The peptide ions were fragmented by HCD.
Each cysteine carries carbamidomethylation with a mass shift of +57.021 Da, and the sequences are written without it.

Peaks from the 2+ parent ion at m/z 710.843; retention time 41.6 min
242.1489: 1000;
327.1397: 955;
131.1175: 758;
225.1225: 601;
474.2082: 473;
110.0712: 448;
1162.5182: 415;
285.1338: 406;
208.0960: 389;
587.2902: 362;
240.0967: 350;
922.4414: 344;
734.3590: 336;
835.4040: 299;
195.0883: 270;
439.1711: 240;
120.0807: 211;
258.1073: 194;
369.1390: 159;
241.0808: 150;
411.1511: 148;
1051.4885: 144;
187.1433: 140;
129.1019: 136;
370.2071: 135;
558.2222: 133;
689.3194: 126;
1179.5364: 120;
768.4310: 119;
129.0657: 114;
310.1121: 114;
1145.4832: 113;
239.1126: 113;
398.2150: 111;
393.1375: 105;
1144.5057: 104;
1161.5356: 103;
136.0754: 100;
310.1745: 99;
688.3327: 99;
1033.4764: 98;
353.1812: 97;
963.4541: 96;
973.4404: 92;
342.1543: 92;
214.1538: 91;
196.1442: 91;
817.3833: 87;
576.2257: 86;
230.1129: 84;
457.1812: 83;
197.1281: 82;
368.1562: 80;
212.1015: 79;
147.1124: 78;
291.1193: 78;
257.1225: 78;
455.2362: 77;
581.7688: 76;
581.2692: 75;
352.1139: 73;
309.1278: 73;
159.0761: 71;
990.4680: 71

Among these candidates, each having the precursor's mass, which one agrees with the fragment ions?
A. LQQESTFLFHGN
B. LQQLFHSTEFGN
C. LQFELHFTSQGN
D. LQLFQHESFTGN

Final answer: A, LQQESTFLFHGN.

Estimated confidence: almost certain
Explained peaks:
- H immonium, 110.0712
- F immonium, 120.0807
- internal-HG, 195.0883
- a2, 214.1538
- b2-NH3, 225.1225
- internal-QE-CO, 230.1129
- internal-QE-H2O, 240.0967
- b2, 242.1489
- internal-QQ, 257.1225
- internal-QE, 258.1073
- internal-FH, 285.1338
- y3-H2O, 309.1278
- y3-NH3, 310.1121
- y3, 327.1397
- internal-FHG, 342.1543
- b3-NH3, 353.1812
- b3, 370.2071
- internal-LFH, 398.2150
- internal-LFHG, 455.2362
- y4-NH3, 457.1812
- y4, 474.2082
- y10-H2O^2+, 581.2692
- y10-H2O^2+ M+1, 581.7688
- y5, 587.2902
- y6, 734.3590
- y7, 835.4040
- y8, 922.4414
- y9-H2O, 1033.4764
- y9, 1051.4885
- y10-H2O, 1161.5356
- y10-NH3, 1162.5182
- y10, 1179.5364